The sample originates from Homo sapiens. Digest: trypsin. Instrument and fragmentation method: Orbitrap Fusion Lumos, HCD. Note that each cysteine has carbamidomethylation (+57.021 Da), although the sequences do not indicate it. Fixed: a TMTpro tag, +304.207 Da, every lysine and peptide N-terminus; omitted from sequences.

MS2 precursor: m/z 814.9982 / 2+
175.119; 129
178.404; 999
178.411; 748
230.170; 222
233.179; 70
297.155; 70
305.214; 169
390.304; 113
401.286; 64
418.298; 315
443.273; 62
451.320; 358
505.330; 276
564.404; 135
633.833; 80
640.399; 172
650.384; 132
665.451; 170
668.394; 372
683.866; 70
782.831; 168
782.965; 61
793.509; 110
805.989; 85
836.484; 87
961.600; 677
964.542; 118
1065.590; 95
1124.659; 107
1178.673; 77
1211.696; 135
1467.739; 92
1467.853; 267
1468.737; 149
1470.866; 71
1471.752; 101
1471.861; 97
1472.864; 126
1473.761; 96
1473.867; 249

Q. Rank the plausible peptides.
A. LSYPAQTLK (high, 99%)

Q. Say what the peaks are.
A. PAQ internal = 297.155, cleaved tag = 305.214, a1 = 390.304, b1 = 418.298, y1 = 451.320, b2 = 505.330, y2 = 564.404, a3 = 640.399, b3-H2O = 650.384, y3 = 665.451, b3 = 668.394, y4 = 793.509, parent-H2O++ = 805.989, b5 = 836.484, y6 = 961.600, b6 = 964.542, b7 = 1065.590, y7 = 1124.659, b8 = 1178.673, y8 = 1211.696